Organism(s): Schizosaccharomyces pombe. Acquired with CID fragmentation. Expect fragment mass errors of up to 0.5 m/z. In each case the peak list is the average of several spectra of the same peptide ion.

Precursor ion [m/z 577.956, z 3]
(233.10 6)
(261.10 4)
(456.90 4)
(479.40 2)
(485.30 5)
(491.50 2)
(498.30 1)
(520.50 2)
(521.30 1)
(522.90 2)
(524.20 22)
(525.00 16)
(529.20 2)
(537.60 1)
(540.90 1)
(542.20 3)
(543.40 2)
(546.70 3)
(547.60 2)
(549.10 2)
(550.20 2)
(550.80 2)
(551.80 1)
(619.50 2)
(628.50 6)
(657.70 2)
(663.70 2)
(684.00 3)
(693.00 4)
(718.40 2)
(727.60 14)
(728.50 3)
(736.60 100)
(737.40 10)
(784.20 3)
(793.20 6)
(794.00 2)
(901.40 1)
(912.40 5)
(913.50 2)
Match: FLSENTKPEDSSIHK [0.99]
PTMs: none; Monoisotopic mass: 1730.8475 Da; Species: Schizosaccharomyces pombe; Order not shown by the fragments: F1-L2, N5-K7, P8-E9, D10-K15
Fragment assignments:
mz,ion
233.10,a2
261.10,b2
456.90,y8^2+
524.20,b9^2+
628.50,y11^2+
684.00,y12-H2O^2+
693.00,y12^2+
727.60,y13-H2O^2+
736.60,y13^2+
912.40,y8
913.50,y8 M+1